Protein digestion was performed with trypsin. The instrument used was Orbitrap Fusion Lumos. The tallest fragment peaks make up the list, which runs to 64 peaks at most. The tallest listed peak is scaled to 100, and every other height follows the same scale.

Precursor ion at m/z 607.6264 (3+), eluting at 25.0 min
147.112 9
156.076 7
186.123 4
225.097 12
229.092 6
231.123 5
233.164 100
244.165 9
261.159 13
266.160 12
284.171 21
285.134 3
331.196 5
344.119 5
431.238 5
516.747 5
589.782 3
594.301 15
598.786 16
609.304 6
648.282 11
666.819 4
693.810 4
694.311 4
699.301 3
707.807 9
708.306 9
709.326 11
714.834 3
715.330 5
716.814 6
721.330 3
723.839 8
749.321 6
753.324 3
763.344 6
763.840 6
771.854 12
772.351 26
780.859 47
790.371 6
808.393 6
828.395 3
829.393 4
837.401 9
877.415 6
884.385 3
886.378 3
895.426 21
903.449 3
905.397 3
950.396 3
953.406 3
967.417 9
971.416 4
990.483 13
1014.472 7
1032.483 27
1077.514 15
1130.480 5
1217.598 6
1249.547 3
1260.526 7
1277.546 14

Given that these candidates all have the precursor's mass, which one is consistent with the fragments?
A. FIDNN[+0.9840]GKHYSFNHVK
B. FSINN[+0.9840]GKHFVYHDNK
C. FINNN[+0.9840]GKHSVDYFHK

C.

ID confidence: 98%
Peak labels:
ion	m/z
y1	147.112
y2	284.171
y3	431.238
y4	594.301
y5	709.326
y6	808.393
y7	895.426
y8	1032.483
y8²⁺	516.747
y10	1217.598
y10²⁺	609.304
y11²⁺	666.819
y12²⁺	723.839
y13²⁺	780.859
y14²⁺	837.401
b2	261.159
y2-H2O	266.160
y7-H2O	877.415
y8-H2O	1014.472
y12-H2O²⁺	714.834
y12-NH3²⁺	715.330
y13-H2O²⁺	771.854
y14-H2O²⁺	828.395
a2	233.164
int. GK	186.123
int. HS	225.097
int. NN	229.092
int. FH	285.134
int. NNN[+0.9840]	344.119